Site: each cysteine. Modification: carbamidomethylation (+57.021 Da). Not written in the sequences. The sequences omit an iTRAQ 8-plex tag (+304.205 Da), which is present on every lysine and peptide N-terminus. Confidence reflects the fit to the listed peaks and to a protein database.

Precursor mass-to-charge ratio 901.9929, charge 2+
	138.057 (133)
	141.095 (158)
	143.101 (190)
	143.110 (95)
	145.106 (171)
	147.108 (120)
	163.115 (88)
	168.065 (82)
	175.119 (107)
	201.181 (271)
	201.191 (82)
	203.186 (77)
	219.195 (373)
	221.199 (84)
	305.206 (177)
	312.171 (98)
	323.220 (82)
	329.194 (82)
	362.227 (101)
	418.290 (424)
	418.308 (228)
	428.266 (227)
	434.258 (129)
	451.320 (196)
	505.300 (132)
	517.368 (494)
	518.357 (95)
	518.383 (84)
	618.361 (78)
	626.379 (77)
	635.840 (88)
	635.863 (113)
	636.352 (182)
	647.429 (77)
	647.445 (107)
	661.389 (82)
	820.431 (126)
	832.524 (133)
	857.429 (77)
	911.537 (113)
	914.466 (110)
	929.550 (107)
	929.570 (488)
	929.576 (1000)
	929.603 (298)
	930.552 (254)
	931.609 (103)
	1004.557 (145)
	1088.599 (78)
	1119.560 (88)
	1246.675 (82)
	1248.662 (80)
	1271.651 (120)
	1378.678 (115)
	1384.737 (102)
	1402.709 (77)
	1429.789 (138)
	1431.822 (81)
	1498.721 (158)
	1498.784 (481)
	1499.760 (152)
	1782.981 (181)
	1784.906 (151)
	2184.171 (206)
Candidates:
1. GGLEQMNLVEVGPR (confidence 90%)
Modified residues: only the fixed ones | Molecular formula: C70[13C]7H131N22[15N]O24S | Precursor error: +2.7 ppm | Bond coverage: 8 of 13 | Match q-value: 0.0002 | Precursor neutral mass: 1801.971 Da | Residues the ladder does not order: Q5-V9, G12-P13
Peak annotations: 175.119 -> y1, 312.171 -> y3-NH3, 329.194 -> y3, 362.227 -> b1, 428.266 -> y4, 661.389 -> b4, 1246.675 -> b9, 1271.651 -> y11, 1384.737 -> y12

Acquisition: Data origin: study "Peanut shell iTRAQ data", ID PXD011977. Sample: Arachis hypogaea. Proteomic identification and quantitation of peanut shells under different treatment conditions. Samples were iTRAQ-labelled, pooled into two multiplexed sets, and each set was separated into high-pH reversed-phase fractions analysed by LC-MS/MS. The sample: run type: fraction series; material: shell; extract: high-pH reversed-phase peptide fraction; itraq channels: mixed treatment conditions. Digestion was done with trypsin. Acquired on TripleTOF 5600.